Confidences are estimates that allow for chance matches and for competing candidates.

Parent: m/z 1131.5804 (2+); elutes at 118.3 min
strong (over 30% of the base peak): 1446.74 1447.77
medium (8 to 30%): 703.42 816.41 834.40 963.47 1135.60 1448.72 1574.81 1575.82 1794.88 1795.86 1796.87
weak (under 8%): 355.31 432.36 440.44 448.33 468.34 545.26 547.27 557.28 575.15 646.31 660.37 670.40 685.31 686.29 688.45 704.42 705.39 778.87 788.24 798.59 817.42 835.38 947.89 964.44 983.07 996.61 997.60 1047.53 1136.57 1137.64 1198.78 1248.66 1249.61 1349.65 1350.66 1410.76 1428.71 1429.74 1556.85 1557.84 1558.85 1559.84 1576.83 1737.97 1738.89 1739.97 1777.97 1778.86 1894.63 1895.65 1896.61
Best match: IPSAVGYQPTLATEMGTLQER 0.99
Mass error: +4.4 ppm
Explained intensity: 82%
Backbone bonds with an ion: 13 of 20
Species: Bdellovibrio bacteriovorus
Precursor neutral mass: 2261.146 Da
Annotated peaks:
mz,ion
1446.74,y13
1447.77,y13 M+1
1794.88,y16
1574.81,y14
1795.86,y16 M+1
703.42,y6
816.41,b8
1575.82,y14 M+1
834.40,y7
1135.60,y10
963.47,y8
1737.97,y15
1429.74,y13-NH3
1557.84,y14-NH3
1558.85,y14-NH3 M+1
1136.57,y10 M+1
1738.89,y15 M+1
1248.66,y11
704.42,y6 M+1
964.44,y8 M+1
1349.65,y12
1249.61,y11 M+1
468.34,b5
440.44,a5
685.31,y6-H2O
1198.78,b12
1777.97,y16-NH3
835.38,y7 M+1
688.45,b7
997.60,b10-NH3
1778.86,y16-NH3 M+1
660.37,a7
1350.66,y12 M+1
646.31,y5
670.40,b7-H2O
996.61,b10-H2O
545.26,y4
1556.85,y14-H2O
1410.76,b14-H2O
1047.53,y9-NH3

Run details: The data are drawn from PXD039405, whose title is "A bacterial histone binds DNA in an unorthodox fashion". Whole cell extracts or sucrose-gradient fractions digested with LysC/trypsin (iST PreOmics kit); nano-LC C18 with DMSO/formic acid gradients; data-dependent positive mode on Q Exactive (HCD) or LTQ Orbitrap Velos (CID); MaxQuant label-free quantification. Sample details: organism: Bdellovibrio bacteriovorus; material: cells; extract: sucrose gradient top fraction (soluble cytosolic proteins); method: LTQ Orbitrap Velos, CID, 120 min stepped gradient. Proteins were digested with trypsin. Fragmentation type: CID. Fragments were measured at unit resolution, so match them within 0.5 m/z.